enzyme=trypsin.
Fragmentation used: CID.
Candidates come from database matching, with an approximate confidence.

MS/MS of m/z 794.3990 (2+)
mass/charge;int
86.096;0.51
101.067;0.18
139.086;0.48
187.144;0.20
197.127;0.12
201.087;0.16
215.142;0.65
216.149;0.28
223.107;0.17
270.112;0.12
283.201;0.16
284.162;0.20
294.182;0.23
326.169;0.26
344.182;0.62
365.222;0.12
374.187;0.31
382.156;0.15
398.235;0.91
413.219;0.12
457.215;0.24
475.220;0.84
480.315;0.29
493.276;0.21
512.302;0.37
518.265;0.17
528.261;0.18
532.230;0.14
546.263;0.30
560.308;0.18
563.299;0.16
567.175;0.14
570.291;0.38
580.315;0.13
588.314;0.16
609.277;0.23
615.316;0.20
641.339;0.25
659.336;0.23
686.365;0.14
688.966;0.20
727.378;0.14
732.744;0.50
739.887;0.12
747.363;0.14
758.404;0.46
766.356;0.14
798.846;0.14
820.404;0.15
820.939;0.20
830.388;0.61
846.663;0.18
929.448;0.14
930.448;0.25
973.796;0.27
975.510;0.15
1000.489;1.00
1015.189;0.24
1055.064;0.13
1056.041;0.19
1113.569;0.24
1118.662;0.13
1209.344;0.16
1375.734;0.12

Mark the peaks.
86.096 imm(L/I), 187.144 a2, 197.127 b2-H2O, 215.142 b2, 294.182 y2, 326.169 b3-H2O, 344.182 b3, 365.222 y3, 457.215 b4-H2O, 475.220 b4, 493.276 y4, 560.308 a5, 570.291 b5-H2O, 580.315 y5, 588.314 b5, 641.339 b6-H2O, 659.336 b6, 727.378 y6, 758.404 b7, 830.388 y7, 929.448 y8, 1000.489 y9, 1113.569 y10

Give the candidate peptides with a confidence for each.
{"LTEMIAVCFSQAFK": "very high, 99%"}

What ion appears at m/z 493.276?
Ion: y4. m/z: 493.276. Corresponds to the last 4 residues (QAFK), charge 1+.